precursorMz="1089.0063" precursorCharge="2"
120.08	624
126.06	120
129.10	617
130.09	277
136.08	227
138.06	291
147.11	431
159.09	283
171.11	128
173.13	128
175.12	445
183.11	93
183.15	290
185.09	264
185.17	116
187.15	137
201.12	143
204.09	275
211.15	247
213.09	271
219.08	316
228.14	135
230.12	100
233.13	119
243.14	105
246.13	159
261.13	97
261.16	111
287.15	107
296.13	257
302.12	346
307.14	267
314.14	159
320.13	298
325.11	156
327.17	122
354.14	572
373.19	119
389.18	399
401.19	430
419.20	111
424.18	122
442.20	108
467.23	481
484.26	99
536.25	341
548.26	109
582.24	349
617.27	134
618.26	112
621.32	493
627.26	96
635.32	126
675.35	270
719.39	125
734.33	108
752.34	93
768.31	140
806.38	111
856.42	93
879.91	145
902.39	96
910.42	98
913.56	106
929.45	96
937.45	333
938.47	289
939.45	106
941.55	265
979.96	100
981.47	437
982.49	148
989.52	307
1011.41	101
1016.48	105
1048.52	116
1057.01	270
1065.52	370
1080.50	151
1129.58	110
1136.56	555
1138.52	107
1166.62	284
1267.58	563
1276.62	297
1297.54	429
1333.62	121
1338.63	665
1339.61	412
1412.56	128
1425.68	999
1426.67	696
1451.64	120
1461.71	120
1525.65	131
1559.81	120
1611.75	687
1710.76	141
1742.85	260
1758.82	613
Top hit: AM(ox)TVFWSAMAQSMTSRPMK
Chance of being right: 99%
Neutral mass: 2175.998 Da; Residues whose order the peaks leave open: A1-M2, S12-M13, T14-M18
Matched peaks: 147.11 [y(1) +K], 719.39 [y(6)], 937.45 [y(8) +SM], 1065.52 [y(9) +Q], 1136.56 [y(10) +A], 1267.58 [y(11) +M], 1338.63 [y(12) +A], 1425.68 [y(13) +S], 1611.75 [y(14) +W], 806.38 [y(14)^2], 1758.82 [y(15) +F], 879.91 [y(15)^2], 929.45 [y(16)^2 +V], 979.96 [y(17)^2 +T], 219.08 [b(2) +AM(ox)], 320.13 [b(3) +T], 419.20 [b(4) +V], 752.34 [b(6) +FW], 910.42 [b(8) +SA], 129.10 [y(1)-H2O], 130.09 [y(1)-NH3], 261.13 [y(2)-NH3], 302.12 [b(3)-H2O], 401.19 [b(4)-H2O], 548.26 [b(5)-H2O], 734.33 [b(6)-H2O], 1057.01 [parent-CH4SO^2], 1080.50 [parent-NH3^2], 120.08 [immonium F], 159.09 [immonium W]

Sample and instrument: Sample from Arabidopsis thaliana. Conditions of this sample: strain: Col-0; genotype: wild type; material: seedlings (cotyledons); treatment: lincomycin; time: 6 days after sowing; extract: soluble protein fraction. Proteins were proteolysed with trypsin. What were the spectra measured on? Q Exactive.